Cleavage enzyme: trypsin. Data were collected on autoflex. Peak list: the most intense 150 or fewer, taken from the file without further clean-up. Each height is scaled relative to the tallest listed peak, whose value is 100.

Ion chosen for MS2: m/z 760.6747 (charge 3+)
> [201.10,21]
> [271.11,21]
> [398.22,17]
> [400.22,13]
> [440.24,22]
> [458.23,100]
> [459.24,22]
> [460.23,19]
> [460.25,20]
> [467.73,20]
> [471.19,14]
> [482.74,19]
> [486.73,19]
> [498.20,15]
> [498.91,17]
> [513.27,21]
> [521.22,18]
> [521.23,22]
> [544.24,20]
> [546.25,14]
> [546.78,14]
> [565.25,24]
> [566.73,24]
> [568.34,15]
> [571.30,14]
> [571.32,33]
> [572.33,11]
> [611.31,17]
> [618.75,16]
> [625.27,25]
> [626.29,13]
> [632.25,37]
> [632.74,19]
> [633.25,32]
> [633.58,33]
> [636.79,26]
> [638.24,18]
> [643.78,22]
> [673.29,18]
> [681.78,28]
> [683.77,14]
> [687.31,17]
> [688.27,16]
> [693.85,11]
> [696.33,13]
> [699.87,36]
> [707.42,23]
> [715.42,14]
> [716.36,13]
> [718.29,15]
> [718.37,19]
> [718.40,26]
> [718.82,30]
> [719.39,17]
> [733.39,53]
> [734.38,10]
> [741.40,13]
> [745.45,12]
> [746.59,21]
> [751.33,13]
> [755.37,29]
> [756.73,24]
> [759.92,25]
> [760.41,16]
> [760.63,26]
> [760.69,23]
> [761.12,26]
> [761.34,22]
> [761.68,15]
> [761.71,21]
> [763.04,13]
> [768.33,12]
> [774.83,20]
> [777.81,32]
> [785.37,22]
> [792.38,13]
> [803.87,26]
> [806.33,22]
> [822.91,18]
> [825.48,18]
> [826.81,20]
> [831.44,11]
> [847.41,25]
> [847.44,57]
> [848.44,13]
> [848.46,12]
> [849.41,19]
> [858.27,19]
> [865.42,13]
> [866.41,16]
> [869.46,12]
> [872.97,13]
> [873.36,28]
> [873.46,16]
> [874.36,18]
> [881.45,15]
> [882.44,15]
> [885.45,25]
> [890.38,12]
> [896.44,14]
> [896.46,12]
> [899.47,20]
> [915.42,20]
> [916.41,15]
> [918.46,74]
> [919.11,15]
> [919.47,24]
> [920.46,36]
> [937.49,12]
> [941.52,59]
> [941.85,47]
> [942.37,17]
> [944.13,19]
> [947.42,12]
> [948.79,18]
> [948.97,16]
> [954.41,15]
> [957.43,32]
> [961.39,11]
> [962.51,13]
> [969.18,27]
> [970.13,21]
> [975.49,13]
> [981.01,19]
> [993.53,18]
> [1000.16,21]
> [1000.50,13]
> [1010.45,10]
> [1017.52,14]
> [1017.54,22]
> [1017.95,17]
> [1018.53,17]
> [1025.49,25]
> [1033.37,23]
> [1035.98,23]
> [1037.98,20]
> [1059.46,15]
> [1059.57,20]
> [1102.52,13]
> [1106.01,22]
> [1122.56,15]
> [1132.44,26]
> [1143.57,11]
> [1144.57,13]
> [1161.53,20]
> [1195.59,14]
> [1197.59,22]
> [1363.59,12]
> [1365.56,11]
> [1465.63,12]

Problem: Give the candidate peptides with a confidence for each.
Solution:
1) VHC[+57.0215]FEEAC[+57.0215]VMVAEFIPADR [secure]

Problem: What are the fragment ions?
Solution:
458.23 → y4
459.24 → y4 isotope
544.24 → b4
566.73 → b9++
571.32 → y5
632.25 → b10++
681.78 → b11++
718.40 → y6
847.44 → y7
848.44 → y7 isotope
873.36 → b7
918.46 → y8
919.47 → y8 isotope
1017.54 → y9
1033.37 → b8
1132.44 → b9

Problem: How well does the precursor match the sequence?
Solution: That is an error of -6.6 ppm, since the calculated m/z is 760.6797.

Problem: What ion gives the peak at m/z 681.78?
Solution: At m/z 681.78 the ion is b11++, which denotes the first 11 residues (VHCFEEACVMV), charge 2+.

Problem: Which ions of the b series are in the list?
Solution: b4, b7, b8, b9, b10 and b11.